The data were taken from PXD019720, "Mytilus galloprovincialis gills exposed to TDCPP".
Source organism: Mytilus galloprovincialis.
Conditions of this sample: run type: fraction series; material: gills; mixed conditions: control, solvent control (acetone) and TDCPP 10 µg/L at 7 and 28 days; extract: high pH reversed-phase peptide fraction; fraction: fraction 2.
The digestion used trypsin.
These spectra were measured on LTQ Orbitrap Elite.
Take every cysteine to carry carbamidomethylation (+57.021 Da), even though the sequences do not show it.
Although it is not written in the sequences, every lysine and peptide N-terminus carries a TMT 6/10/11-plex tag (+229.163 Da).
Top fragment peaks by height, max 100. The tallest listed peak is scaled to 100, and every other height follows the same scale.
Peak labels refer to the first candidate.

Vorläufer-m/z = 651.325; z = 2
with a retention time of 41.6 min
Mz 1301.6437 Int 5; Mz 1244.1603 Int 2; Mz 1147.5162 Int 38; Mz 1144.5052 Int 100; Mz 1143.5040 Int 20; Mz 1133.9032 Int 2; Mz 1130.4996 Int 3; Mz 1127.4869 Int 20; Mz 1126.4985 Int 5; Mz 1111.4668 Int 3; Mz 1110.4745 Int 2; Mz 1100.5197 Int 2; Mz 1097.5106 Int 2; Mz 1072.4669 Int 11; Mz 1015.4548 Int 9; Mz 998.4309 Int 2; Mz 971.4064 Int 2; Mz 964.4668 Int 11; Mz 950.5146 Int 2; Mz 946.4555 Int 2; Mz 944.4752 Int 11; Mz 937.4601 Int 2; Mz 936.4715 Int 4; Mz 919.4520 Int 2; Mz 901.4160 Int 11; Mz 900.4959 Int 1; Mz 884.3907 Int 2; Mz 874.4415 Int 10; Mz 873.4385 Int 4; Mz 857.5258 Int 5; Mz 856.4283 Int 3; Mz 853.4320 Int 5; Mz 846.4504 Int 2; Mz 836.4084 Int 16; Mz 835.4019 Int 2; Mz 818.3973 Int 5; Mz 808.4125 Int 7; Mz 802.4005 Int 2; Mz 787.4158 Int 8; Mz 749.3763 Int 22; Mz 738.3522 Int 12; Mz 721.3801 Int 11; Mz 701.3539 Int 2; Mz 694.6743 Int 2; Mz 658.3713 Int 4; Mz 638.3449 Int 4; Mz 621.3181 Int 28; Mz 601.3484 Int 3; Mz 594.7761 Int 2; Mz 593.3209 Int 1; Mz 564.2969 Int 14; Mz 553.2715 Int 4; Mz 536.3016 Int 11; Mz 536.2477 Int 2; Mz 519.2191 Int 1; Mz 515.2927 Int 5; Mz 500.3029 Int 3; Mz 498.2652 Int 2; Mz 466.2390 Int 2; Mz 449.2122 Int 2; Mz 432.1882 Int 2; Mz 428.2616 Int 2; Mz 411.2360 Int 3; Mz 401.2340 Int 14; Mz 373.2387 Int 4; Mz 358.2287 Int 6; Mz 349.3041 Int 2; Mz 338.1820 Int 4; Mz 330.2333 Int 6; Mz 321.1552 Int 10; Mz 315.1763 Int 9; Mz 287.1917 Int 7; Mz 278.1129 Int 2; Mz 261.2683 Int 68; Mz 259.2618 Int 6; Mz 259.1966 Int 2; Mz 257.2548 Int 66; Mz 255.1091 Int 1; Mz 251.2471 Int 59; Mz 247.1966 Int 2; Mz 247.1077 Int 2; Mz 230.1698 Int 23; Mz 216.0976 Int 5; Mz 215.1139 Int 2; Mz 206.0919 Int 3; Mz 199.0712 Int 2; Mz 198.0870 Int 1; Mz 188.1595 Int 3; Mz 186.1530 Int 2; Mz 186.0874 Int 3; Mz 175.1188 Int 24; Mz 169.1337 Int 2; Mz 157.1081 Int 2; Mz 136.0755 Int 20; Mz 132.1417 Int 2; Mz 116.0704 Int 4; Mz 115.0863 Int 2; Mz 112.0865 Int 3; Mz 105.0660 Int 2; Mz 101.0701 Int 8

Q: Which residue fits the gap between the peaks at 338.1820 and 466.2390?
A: Observed difference: 128.0570. Matching residue: glutamine (Q). Residue mass: 128.0586.

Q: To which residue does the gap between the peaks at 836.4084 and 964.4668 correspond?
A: That is a gap of 128.0584, so it matches glutamine (Q) (residue mass 128.0586).

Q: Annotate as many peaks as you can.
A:
| m/z | ion |
|---|---|
| 621.3181 | b4 |
| 175.1188 | y1 |
| 230.1698 | whole tag |
| 749.3763 | b5 |
| 136.0755 | immonium Y |
| 836.4084 | b6 |
| 401.2340 | b2 |
| 564.2969 | b3 |
| 738.3522 | y6 |
| 901.4160 | y7 |
| 536.3016 | a3 |
| 964.4668 | b7 |
| 721.3801 | a5 |
| 321.1552 | y2-NH3 |
| 1015.4548 | y8 |
| 101.0701 | immonium Q |
| 287.1917 | b1 |
| 808.4125 | a6 |
| 818.3973 | b6-H2O |
| 1301.6437 | parent |
| 338.1820 | y2 |
| 936.4715 | a7 |
| 373.2387 | a2 |
| 553.2715 | y4 |
| 112.0865 | immonium R-NH3 |
| 946.4555 | b7-H2O |
| 998.4309 | y8-NH3 |
| 466.2390 | y3 |
| 449.2122 | y3-NH3 |
| 884.3907 | y7-NH3 |
| 157.1081 | y1-H2O |
| 536.2477 | y4-NH3 |
| 259.1966 | a1 |
| 593.3209 | a4 |

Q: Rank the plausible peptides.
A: GNYGQSQYR (prob. 0.99)

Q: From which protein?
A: Epidermal growth factor receptor kinase substrate 8 (MGAL_10B049922, A0A8B6GM96), residues 208 to 216.

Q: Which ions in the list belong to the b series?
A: b1, b2, b3, b4, b5, b6 and b7.

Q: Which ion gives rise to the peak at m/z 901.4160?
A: Ion y7 is the peak at m/z 901.4160: the last 7 residues (YGQSQYR), charge 1+.